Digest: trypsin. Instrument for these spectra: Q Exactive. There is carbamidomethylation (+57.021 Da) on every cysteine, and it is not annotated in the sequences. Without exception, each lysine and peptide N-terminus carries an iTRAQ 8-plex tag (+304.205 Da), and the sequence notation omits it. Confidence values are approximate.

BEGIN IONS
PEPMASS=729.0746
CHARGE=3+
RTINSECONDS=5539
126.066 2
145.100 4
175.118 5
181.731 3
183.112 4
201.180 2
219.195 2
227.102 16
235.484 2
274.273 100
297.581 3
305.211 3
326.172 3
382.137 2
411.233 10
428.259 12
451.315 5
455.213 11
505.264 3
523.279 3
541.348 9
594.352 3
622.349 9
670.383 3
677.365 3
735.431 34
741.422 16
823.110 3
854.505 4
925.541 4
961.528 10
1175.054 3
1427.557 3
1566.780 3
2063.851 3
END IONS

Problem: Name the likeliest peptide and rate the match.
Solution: SMVLPEVEAALAEIPGVR
Conf.: 99%

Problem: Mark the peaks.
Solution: y1 +R = 175.12 | y4 +PGV = 428.26 | y5 +I = 541.35 | y6 +E = 670.38 | y7 +A = 741.42 | y8 +L = 854.51 | y9 +A = 925.54 | y13++ = 677.37 | b2 +SM = 523.28 | b3 +V = 622.35 | b4 +L = 735.43 | b6 +PE = 961.53 | y4-NH3 = 411.23 | b2-H2O = 505.26 | a3 = 594.35 | int(PE) = 227.10 | int(PEV) = 326.17 | int(PEVE) = 455.21 | tag ion = 305.21

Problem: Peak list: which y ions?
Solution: y1, y4, y5, y6, y7, y8, y9 and y13.

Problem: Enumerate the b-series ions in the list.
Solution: b2, b3, b4 and b6.

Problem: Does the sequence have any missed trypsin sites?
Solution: There are none.

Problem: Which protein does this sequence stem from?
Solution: Isochorismatase domain-containing protein 1 (ISOC1, Q96CN7), residues 186 to 203.